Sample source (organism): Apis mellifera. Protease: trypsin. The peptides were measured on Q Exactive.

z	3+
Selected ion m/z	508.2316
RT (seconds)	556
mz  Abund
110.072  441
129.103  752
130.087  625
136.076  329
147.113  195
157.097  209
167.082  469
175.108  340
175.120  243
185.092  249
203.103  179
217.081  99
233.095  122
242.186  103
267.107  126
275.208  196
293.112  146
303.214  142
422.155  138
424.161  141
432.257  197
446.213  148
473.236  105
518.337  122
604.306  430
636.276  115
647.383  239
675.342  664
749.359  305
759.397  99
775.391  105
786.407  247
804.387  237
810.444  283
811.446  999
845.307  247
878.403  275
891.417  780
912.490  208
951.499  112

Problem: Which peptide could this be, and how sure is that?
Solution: {"EMQGSVSEAGDEKR": "99%"}

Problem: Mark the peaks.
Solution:
| m/z | ion |
|---|---|
| 175.12 | y1 |
| 233.10 | a2 |
| 303.21 | y2 |
| 432.26 | y3 |
| 446.21 | y8^2 |
| 604.31 | y5 |
| 675.34 | y6 |
| 804.39 | y7 |
| 891.42 | y8 |

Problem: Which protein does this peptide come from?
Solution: Proline dehydrogenase (LOC411808, A0A7M7GPW1), residues 170 to 183.

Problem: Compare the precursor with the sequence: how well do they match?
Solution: The theoretical m/z is 508.2316, which gives an error of 0.0 ppm.

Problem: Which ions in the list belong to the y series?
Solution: y1, y2, y3, y5, y6, y7 and y8.